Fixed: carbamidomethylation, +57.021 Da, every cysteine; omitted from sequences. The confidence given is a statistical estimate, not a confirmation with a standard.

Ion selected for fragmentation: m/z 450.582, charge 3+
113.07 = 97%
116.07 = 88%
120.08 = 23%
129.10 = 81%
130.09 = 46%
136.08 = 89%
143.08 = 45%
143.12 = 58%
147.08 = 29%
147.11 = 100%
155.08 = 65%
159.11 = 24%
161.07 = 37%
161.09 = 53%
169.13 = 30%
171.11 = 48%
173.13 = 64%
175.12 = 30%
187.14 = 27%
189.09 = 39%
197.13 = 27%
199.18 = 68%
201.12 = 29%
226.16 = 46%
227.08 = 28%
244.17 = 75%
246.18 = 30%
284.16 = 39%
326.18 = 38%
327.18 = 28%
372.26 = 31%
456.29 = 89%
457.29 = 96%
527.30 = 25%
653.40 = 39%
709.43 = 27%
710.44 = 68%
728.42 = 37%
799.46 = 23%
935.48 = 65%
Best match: STIIGDDYIKPK (confidence 90%)
Modified residues: none; Chemical formula: C61H100N14O20; Calculated mass: 1348.7238 Da; Matched intensity: 34%; Cleavages seen: 5 of 11; Peptide ends: one end was not made by the enzyme
Fragment matches: 147.11 -> y1+; 244.17 -> y2+; 372.26 -> y3+; 935.48 -> y8+; 189.09 -> b2+; 129.10 -> y1-H2O+; 130.09 -> y1-NH3+; 226.16 -> y2-H2O+; 284.16 -> b3-H2O+; 161.09 -> a2+; 136.08 -> immonium Y

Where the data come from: Enzyme: trypsin. These are HCD spectra acquired on Q Exactive HF.